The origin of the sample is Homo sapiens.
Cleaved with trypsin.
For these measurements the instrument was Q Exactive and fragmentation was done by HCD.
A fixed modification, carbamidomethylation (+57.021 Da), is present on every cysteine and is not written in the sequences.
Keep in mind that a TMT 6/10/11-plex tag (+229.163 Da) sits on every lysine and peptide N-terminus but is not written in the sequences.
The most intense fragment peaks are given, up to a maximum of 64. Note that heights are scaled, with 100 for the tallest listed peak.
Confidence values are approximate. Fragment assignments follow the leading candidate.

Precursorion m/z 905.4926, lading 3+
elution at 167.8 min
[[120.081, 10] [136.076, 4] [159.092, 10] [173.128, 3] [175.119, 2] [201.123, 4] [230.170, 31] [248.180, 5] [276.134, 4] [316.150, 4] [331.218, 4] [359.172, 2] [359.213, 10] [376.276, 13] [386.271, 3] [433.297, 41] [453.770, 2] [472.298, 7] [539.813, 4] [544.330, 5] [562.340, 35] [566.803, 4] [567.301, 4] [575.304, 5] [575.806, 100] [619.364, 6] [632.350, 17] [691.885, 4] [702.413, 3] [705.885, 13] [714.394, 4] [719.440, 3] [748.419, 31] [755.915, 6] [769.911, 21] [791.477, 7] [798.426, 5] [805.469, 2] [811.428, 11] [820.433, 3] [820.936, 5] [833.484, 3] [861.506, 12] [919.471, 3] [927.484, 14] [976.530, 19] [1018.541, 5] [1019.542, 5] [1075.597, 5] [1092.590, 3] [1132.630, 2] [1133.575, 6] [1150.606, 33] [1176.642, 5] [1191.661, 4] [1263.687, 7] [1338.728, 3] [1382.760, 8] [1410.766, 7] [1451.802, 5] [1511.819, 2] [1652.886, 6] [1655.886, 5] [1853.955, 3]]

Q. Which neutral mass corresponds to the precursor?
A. M = (m/z − 1.00728) × 3 = 2713.456 Da.

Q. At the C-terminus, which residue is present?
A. Lysine, K.

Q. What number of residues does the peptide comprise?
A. 19 residues long.

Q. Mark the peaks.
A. [(120.081, "imm. F"), (136.076, "imm. Y"), (159.092, "imm. W"), (173.128, "internal TV-CO"), (201.123, "internal TV"), (230.170, "whole tag"), (276.134, "internal FQ"), (316.150, "internal TVD"), (376.276, "y1+"), (386.271, "b1+"), (433.297, "y2+"), (544.330, "y3-H2O+"), (562.340, "y3+"), (566.803, "b8-H2O++"), (567.301, "b8-H2O++ M+1"), (575.806, "b8++"), (632.350, "b9++"), (702.413, "b4-NH3+"), (705.885, "b10++"), (719.440, "b4+"), (748.419, "y4+"), (769.911, "b11++"), (811.428, "b12-H2O++"), (820.433, "b12++"), (820.936, "b12++ M+1"), (833.484, "b5+"), (861.506, "y5+"), (927.484, "b14++"), (976.530, "y6+"), (1075.597, "y7+"), (1133.575, "b8-NH3+"), (1150.606, "b8+"), (1176.642, "y8+"), (1263.687, "b9+"), (1382.760, "a10+"), (1410.766, "b10+"), (1853.955, "b14+")]

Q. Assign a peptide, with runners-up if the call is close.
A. RYGINTTDIFQTVDLWEGK
Confidence: near certain, 99%

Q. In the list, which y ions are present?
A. y1, y2, y3, y4, y5, y6, y7 and y8.

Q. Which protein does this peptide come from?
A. Transgelin-2 (TAGLN2, P37802), residues 102 to 120.